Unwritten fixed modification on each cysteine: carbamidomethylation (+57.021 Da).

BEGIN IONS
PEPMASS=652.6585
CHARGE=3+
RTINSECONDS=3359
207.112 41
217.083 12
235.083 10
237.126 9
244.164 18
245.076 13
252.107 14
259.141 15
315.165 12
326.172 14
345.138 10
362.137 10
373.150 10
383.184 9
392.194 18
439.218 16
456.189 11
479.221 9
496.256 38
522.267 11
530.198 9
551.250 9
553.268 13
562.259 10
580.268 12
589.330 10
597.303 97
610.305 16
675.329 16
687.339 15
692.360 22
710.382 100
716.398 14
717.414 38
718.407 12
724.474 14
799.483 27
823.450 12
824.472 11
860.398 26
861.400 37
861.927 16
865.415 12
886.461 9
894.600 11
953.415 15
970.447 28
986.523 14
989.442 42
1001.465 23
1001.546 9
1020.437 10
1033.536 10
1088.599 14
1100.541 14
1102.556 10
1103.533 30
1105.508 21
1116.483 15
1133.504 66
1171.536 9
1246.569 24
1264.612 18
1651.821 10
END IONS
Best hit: LNNVNHYDYILTGYTR (prob. 90%)
Elemental formula: C88H130N24O27
Monoisotopic mass: 1954.9537 Da
Explained intensity: 42%
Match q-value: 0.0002
Precursor neutral mass: 1954.954 Da
Residues the ladder does not order: L1-H6, Y7-D8, G13-R16
Peak identities: y4 at 496.26 | y5 at 597.30 | y6 at 710.38 | y8 at 986.52 | y10 at 1264.61 | b6 at 692.36 | b8 at 970.45 | b9 at 1133.50 | b10 at 1246.57 | y2-NH3 at 259.14 | y4-NH3 at 479.22 | y5-NH3 at 580.27 | b6-NH3 at 675.33 | b8-NH3 at 953.42 | b9-NH3 at 1116.48 | a9 at 1105.51 | NHYD internal at 530.20

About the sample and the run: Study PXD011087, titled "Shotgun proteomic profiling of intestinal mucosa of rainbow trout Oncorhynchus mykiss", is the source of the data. The sample was sourced from Oncorhynchus mykiss. Digestion protease: trypsin. MS/MS acquired on TripleTOF 5600.